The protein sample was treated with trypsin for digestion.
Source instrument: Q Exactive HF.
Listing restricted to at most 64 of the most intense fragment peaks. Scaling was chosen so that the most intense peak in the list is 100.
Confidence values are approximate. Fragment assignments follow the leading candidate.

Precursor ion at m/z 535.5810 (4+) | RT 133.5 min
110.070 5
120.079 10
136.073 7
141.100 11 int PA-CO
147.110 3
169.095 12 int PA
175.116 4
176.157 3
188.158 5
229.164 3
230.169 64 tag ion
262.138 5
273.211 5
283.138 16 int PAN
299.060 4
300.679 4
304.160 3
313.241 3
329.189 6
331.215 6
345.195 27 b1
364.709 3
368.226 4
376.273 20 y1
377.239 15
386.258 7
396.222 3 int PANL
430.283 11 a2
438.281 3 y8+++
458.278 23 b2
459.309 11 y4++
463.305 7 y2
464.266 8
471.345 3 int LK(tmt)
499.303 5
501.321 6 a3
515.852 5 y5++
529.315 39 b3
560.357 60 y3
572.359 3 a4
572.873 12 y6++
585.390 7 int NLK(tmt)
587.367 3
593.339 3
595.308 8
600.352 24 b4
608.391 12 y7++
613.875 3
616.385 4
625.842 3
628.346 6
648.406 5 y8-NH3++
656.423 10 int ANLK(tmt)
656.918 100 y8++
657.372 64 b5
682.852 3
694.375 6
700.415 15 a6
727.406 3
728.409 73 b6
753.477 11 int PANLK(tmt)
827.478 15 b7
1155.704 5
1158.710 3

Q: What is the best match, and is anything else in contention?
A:
  (tmt)-DLAAGAVPANLK(tmt)PSK(tmt) (99%)

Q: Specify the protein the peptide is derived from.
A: Microtubule-associated protein 1A (Map1a, Q9QYR6, Mus musculus), residues 298 to 312 (shared; other genes: 3).

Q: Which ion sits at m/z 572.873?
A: What appears at m/z 572.873 is y6++, namely the last 6 residues (NLKPSK), charge 2+.

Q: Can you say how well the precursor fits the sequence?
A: Using the theoretical m/z of 535.5831, one obtains an error of -3.9 ppm.

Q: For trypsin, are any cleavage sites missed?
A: None present.